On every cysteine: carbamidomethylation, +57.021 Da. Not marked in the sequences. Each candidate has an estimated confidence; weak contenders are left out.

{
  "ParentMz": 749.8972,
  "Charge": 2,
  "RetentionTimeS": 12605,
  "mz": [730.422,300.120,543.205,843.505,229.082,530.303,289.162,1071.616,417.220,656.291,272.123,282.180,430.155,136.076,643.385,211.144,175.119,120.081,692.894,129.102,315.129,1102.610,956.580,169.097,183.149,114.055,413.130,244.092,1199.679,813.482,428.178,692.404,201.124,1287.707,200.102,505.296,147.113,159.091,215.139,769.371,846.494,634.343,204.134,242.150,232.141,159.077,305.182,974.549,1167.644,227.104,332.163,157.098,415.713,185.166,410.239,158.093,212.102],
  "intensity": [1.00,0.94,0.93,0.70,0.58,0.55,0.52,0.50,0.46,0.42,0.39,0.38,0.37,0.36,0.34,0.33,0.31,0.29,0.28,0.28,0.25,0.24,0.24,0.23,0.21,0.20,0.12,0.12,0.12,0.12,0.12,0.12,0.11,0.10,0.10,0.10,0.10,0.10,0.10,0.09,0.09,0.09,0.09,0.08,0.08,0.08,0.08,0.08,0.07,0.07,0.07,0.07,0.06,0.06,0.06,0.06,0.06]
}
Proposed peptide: (ac)-ADAQDLLSILQGGR, secure, 99%
Calculated monoisotopic mass: 1497.7787 Da | Intensity explained: 68% | Bond coverage: 13 of 13 | Source protein: Uncharacterized protein (THAPSDRAFT_21911, B8BYP7) | Position in protein: 2-15 | Order taken from the database: none
Peak labels: {"b1+": 114.055, "y1-NH3+": 158.093, "y1+": 175.119, "AQ internal": 200.102, "LS internal": 201.124, "b2+": 229.082, "y2+": 232.141, "LQ internal": 242.150, "QD internal": 244.092, "a3+": 272.123, "y3+": 289.162, "b3+": 300.120, "DAQ internal": 315.129, "y4+": 417.220, "b4+": 428.178, "DAQD internal": 430.155, "y5+": 530.303, "b5+": 543.205, "y6+": 643.385, "b6+": 656.291, "y7+": 730.422, "b7+": 769.371, "y8+": 843.505, "y9+": 956.580, "y10+": 1071.616, "y11+": 1199.679}
Another precursor seems to contribute: IPAIQQLVESLTGK (2+, m/z 748.94): y1+ 147.113, y2+ 204.134, b2+ 211.144, b3+ 282.180, y3+ 305.182, y5+ 505.296, y6+ 634.343, y8+ 846.494, y9+ 974.549, y10+ 1102.610

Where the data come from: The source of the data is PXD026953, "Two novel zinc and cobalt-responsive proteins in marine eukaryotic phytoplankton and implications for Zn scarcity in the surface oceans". Conditions of this sample: organism: Thalassiosira pseudonana; strain: CCMP1335; material: whole cells; treatment: zinc added (no cobalt); time: log phase; medium: EDTA-buffered trace metal seawater medium. Proteolytic enzyme: trypsin. The spectra were recorded on Q Exactive.